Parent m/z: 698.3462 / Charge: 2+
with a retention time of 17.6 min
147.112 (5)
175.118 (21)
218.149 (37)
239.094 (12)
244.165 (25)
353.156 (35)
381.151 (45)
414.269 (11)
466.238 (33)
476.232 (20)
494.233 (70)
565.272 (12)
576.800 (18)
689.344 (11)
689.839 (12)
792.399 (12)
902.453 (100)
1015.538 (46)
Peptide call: GADHLAQVQEEAK
Probability correct: 99%
PTMs: none | Chemical formula: C58H94N18O22 | Monoisotopic mass: 1394.6790 Da | Intensity explained: 85% | Order not shown by the fragments: G1-D3, Q7-V8
Ions assigned: 147.112 (y1), 218.149 (y2), 353.156 (a4), 381.151 (b4), 466.238 (a5), 476.232 (y4), 494.233 (b5), 565.272 (b6), 576.800 (y10^2+), 689.344 (p-18^2+), 792.399 (b8), 902.453 (y8), 1015.538 (y9)

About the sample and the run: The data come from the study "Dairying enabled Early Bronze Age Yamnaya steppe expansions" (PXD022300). Recorded for this sample: organism: Homo sapiens; material: dental calculus (ancient). Proteins were cut into peptides with trypsin. Instrument | Q Exactive HF.